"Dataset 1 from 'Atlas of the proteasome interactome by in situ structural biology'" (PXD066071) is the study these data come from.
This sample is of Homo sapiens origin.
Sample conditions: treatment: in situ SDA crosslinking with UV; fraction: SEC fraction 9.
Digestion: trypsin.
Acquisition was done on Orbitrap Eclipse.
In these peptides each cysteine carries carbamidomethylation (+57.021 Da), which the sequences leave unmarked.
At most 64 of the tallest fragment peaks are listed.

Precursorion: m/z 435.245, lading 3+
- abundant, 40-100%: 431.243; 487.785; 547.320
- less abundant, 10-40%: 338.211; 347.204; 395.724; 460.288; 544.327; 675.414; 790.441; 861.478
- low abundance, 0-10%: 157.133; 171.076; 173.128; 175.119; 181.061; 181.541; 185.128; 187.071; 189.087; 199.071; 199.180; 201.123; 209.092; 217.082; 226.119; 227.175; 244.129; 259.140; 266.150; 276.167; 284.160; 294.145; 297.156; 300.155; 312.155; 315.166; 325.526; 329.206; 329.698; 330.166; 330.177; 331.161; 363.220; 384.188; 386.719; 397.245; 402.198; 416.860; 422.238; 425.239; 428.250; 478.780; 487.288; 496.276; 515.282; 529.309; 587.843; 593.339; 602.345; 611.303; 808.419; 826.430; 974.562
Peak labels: y1 175.12; y2 276.17; y3 347.20; y4 460.29; y5 547.32; y6 675.41; y6++ 338.21; y7 790.44; y7++ 395.72; y8 861.48; y8++ 431.24; y9 974.56; y9++ 487.79; y9+++ 325.53; y10++ 544.33; y10+++ 363.22; y11++ 587.84; b2 217.08; b3 330.17; y2-NH3 259.14; y3-NH3 330.18; y5-H2O 529.31; y6-H2O++ 329.21; y6-NH3++ 329.70; y7-H2O++ 386.72; y8-H2O++ 422.24; y9-H2O++ 478.78; b2-H2O 199.07; b3-H2O 312.16; b4-H2O 425.24; b5-H2O 496.28; b6-H2O 611.30; b8-H2O 826.43; a2 189.09; internal LA-CO 157.13; internal SI-CO 173.13; internal LA 185.13; internal AD 187.07; internal IL-CO 199.18; internal SI 201.12; internal IL 227.18; internal DK 244.13; internal LAD 300.16; internal ADK 315.17; internal DKS 331.16; internal ADKS 402.20; internal LADK 428.25
Possible peptides:
- ESILADKSLATR [0.99]
Elemental formula: C55H98N16O20 | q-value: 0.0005 | Residues whose order the peaks leave open: none